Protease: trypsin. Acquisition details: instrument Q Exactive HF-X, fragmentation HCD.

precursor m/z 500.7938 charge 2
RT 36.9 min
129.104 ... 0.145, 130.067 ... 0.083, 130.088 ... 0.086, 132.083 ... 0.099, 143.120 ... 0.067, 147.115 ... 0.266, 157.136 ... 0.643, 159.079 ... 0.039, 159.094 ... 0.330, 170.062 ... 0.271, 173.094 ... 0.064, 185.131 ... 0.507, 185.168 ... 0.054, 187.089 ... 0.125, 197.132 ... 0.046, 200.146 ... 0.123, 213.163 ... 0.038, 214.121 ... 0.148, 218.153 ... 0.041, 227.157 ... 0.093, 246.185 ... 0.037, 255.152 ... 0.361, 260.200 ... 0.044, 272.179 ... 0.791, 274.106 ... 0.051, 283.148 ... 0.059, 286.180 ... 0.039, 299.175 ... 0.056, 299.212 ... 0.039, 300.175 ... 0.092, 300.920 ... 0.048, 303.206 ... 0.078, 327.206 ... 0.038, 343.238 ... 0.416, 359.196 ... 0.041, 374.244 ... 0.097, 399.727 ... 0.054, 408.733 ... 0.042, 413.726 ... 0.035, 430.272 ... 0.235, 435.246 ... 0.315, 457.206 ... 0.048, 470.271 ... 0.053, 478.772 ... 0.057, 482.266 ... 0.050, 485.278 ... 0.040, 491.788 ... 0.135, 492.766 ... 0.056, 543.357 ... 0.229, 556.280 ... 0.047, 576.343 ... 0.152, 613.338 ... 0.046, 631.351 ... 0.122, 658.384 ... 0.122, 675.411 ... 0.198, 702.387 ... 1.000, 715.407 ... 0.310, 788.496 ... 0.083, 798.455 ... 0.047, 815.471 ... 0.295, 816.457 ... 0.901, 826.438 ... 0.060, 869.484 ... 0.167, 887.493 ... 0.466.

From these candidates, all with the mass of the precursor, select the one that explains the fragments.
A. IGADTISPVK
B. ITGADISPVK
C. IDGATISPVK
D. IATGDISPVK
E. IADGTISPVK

D, sequence IATGDISPVK.

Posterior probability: 99%
Annotated peaks: y1-18 129.104; y1-17 130.088; y1 147.115; a2 157.136; TG internal 159.079; AT internal 173.094; b2 185.131; PV internal 197.132; y2 246.185; y5^2+ 272.179; TGD internal 274.106; b3 286.180; y3 343.238; y8-18^2+ 399.727; y8^2+ 408.733; y4 430.272; y9-18^2+ 435.246; p-18^2+ 491.788; y5 543.357; y6 658.384; y7 715.407; y8 816.457; y9-18 869.484; y9 887.493
Likely also present: WIAEQAGVK (2+, m/z 501.28): b2 300.175; y3 303.206; y4 374.244; y6 631.351; y7 702.387; y8 815.471